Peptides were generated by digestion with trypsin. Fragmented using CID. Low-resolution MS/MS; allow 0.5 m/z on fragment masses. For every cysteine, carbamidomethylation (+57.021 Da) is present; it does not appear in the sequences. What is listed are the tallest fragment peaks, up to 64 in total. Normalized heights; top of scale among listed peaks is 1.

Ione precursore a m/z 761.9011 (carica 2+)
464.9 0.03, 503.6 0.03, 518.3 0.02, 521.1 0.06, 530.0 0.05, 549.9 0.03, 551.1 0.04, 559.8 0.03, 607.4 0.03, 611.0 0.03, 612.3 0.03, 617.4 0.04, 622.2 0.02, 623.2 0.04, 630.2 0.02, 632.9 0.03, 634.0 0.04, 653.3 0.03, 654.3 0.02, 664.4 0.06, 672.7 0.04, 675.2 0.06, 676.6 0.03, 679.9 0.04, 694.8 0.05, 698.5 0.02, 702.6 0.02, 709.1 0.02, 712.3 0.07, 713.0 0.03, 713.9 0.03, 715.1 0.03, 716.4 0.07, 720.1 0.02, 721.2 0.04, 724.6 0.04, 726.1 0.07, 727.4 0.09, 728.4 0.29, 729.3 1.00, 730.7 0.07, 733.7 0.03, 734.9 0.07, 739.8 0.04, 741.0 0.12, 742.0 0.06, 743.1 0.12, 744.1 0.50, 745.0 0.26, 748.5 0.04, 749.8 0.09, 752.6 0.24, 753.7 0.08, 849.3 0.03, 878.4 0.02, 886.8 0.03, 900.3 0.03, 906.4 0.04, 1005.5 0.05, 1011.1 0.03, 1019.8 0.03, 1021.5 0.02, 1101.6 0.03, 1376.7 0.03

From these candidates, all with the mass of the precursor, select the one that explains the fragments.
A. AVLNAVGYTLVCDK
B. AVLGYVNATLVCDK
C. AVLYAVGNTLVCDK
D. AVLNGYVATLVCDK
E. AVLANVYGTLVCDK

Result: C, AVLYAVGNTLVCDK.

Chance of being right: 0.99
Ions assigned: 518.3 = b5, 521.1 = y4, 617.4 = b6, 752.6 = parent-H2O^2, 849.3 = y7, 906.4 = y8, 1005.5 = y9, 1101.6 = b11, 1376.7 = b13